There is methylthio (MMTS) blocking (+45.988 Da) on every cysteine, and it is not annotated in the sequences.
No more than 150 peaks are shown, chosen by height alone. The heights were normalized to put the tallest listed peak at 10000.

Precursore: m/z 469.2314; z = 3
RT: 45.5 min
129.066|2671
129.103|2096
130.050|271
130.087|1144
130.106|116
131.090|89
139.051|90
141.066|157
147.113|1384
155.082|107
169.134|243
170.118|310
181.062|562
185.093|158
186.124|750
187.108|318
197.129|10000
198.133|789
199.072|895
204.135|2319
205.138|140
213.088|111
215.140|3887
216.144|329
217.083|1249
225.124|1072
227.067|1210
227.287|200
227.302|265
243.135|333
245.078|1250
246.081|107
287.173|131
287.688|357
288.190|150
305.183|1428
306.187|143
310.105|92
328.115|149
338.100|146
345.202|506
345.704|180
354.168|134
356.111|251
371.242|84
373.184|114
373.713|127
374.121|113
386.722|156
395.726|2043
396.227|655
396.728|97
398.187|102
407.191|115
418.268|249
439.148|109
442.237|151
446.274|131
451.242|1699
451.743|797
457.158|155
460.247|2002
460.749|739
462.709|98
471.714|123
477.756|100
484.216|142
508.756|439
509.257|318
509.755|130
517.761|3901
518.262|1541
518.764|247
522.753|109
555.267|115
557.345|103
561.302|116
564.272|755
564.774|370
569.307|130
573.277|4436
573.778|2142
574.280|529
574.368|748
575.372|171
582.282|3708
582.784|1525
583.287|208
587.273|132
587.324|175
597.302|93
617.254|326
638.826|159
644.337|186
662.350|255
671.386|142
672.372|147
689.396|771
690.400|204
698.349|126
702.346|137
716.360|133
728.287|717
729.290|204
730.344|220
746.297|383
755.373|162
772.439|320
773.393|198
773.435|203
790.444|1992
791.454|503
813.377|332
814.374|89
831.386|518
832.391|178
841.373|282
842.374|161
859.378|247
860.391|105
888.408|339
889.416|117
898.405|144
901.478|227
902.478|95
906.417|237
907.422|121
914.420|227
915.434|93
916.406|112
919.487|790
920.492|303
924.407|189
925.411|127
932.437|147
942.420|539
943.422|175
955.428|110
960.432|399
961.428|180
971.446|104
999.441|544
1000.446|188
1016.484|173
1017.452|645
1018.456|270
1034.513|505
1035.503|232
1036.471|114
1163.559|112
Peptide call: EIEDETDRITGK [near certain]
PTMs: none | Chemical formula: C57H96N16O25 | Mass error: -0.6 ppm | Matched intensity: 66% | Neutral mass: 1404.672 Da | Residues the ladder does not order: none
Peak assignments:
mz,ion
147.113,y1 +K
204.135,y2 +G
305.183,y3 +T
418.268,y4 +I
574.368,y5 +R
287.688,y5++
689.396,y6 +D
345.202,y6++
790.444,y7 +T
395.726,y7++
919.487,y8 +E
460.247,y8++
1034.513,y9 +D
517.761,y9++
1163.559,y10 +E
582.282,y10++
638.826,y11++ +I
243.135,b2 +EI
129.103,y1-H2O
130.087,y1-NH3
186.124,y2-H2O
187.108,y2-NH3
287.173,y3-H2O
557.345,y5-NH3
671.386,y6-H2O
672.372,y6-NH3
772.439,y7-H2O
386.722,y7-H2O++
901.478,y8-H2O
451.242,y8-H2O++
508.756,y9-H2O++
573.277,y10-H2O++
225.124,b2-H2O
354.168,b3-H2O
215.140,a2
199.072,int TD-H2O
217.083,int TD
227.067,int ED-H2O
245.078,int ED
356.111,int EDE-H2O
371.242,int RIT
373.184,int TDR
374.121,int EDE
130.106,y1-H2O M+1
131.090,y1-NH3 M+1
205.138,y2 M+1
216.144,a2 M+1
246.081,int ED M+1
288.190,y5++ M+1
306.187,y3 M+1
345.704,y6++ M+1
396.227,y7++ M+1
396.728,y7++ M+2
451.743,y8-H2O++ M+1
460.749,y8++ M+1
509.257,y9-H2O++ M+1
509.755,y9-H2O++ M+2
518.262,y9++ M+1
518.764,y9++ M+2
573.778,y10-H2O++ M+1
574.280,y10-H2O++ M+2
575.372,y5 M+1
582.784,y10++ M+1
583.287,y10++ M+2
690.400,y6 M+1
773.435,y7-H2O M+1
791.454,y7 M+1
902.478,y8-H2O M+1
920.492,y8 M+1

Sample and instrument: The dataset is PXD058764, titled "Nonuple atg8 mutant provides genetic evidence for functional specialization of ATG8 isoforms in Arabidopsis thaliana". The sample is from Arabidopsis thaliana. The study tests whether the nine ATG8 isoforms of Arabidopsis thaliana have specialised functions, using a nonuple atg8 mutant complemented with single isoforms. Proximity labelling proteomics (TurboID fused to ATG8A or ATG8H, with TurboID alone as control) in seedlings under nitrogen starvation or control medium identifies isoform-specific interactors. The sample: strain: Col-0; material: seedlings, 7-day-old; extract: streptavidin pull-down of biotinylated proteins, on-bead trypsin digest. Enzyme used for proteolysis: trypsin. The spectra come from Orbitrap Exploris 480, and fragmentation was by HCD.